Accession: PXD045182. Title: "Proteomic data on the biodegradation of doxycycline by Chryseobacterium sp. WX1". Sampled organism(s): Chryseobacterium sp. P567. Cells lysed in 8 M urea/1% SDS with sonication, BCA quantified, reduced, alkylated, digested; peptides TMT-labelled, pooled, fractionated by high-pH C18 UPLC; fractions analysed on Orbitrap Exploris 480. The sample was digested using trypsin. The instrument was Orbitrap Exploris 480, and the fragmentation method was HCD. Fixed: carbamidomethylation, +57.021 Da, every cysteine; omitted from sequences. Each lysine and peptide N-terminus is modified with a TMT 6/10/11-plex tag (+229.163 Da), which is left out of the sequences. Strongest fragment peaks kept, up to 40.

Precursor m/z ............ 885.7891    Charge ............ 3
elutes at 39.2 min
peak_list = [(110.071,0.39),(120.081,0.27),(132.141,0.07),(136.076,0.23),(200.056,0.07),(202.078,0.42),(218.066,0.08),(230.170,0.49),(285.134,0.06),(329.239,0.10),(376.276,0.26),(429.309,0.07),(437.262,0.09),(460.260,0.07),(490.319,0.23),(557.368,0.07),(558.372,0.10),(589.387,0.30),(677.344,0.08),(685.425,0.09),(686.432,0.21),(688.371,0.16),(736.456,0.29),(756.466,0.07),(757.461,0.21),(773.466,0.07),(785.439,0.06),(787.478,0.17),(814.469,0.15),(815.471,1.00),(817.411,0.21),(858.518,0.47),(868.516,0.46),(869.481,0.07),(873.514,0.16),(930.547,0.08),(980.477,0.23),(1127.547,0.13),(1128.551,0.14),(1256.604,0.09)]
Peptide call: TELDEYFQQNADVHFVNK, 99%
Modified residues: only the fixed ones
Elemental formula: C114[13C]8H181N27[15N]2O37
Monoisotopic mass: 2654.3382 Da
Explained intensity: 46%
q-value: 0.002
Peak identities:
110.071,immonium H
120.081,immonium F
136.076,immonium Y
230.170,cleaved tag
376.276,y1
437.262,y5++
460.260,b2
490.319,y2
589.387,y3
688.371,b4
736.456,y4
817.411,b5
873.514,y5
980.477,b6
1127.547,b7
1128.551,b7 iso1